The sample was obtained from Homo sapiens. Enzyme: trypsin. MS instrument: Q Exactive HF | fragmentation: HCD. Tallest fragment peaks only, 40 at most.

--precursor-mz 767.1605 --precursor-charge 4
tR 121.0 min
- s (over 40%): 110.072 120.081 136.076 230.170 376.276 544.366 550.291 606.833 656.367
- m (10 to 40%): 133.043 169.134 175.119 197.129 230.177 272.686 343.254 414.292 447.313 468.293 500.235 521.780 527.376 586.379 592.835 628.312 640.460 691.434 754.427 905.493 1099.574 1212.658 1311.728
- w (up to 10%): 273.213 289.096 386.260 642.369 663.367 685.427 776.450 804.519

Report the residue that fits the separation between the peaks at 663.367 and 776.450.
The difference is 113.083, which corresponds to leucine or isoleucine (L/I), residue mass 113.084.

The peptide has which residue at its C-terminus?
K = lysine.

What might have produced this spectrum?
[TMT6plex]-QFASLEHGIVPVTSDC[Carbamidomethyl]QYLFPAK[TMT6plex]
Chance of being right: 0.98

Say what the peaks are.
110.072 imm. H; 120.081 imm. F; 133.043 imm. C(cam); 136.076 imm. Y; 169.134 internal VP-CO; 197.129 internal VP; 230.170 tag ion; 272.686 y3 2+; 289.096 internal C[Carbamidomethyl]Q; 376.276 y1; 447.313 y2; 500.235 internal PVTSD; 521.780 b7 2+; 544.366 y3; 550.291 b8 2+; 606.833 b9 2+; 656.367 b10 2+; 663.367 b4; 691.434 y4; 754.427 b12 2+; 776.450 b5; 804.519 y5; 905.493 b6; 1099.574 b8; 1212.658 b9; 1311.728 b10